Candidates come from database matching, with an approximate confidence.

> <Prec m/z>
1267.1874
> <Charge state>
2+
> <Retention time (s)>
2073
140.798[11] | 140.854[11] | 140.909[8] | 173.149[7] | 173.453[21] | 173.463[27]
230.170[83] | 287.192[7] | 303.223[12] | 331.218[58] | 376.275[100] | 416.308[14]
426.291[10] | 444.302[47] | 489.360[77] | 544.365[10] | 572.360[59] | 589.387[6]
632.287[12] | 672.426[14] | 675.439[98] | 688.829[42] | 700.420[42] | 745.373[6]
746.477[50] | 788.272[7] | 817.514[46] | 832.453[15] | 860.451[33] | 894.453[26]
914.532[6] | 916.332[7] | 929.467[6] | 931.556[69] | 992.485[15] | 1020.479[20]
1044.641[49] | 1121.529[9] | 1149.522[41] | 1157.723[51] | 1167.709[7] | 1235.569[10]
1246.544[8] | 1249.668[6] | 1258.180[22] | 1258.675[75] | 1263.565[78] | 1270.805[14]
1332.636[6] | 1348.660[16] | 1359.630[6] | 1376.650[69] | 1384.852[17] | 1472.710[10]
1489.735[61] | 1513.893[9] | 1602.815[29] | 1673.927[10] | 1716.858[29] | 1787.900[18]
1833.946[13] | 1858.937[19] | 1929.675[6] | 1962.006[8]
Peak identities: whole tag 230.170; a1 303.223; b1 331.218; y1 376.275; a2 416.308; b2-H2O 426.291; b2 444.302; y2 489.360; a3 544.365; b3 572.360; a4 672.426; y3 675.439; b4 700.420; y4 746.477; y5 817.514; a5 832.453; b5 860.451; y6-NH3 914.532; y6 931.556; a6 992.485; b6 1020.479; y7 1044.641; a7 1121.529; b7 1149.522; y8 1157.723; a8 1235.569; b8-NH3 1246.544; precursor-H2O 2+ 1258.180; precursor-NH3 2+ 1258.675; b8 1263.565; y9 1270.805; a9 1348.660; b9-NH3 1359.630; b9 1376.650; y10 1384.852; b10-NH3 1472.710; b10 1489.735; y11 1513.893; b11 1602.815; y12 1673.927; b12 1716.858; b13 1787.900; y13 1833.946; b14 1858.937; y14 1962.006
Possible peptides:
- [+229.1629]-TIQQC[+57.0215]C[+57.0215]ENILLNAAWLK[+229.1629] | very strong
Formula: C106[13C]8H187N27[15N]2O31S2
Calculated mass: 2532.3598 Da
Error: +0.2 ppm
Backbone bonds with an ion: 16 of 16
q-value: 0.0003
Protein's organism: Homo sapiens
Precursor neutral mass: 2532.360 Da
Residues the ladder does not order: none

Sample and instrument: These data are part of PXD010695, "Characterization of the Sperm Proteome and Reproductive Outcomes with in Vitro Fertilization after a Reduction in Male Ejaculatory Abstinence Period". Origin (species): Homo sapiens. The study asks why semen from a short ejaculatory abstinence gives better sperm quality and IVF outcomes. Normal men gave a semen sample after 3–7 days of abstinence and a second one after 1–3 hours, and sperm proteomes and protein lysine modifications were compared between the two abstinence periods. Experimental condition: material: sperm from semen; clinical group: normal. Digest: trypsin. Spectra from Orbitrap Fusion, fragmentation method HCD.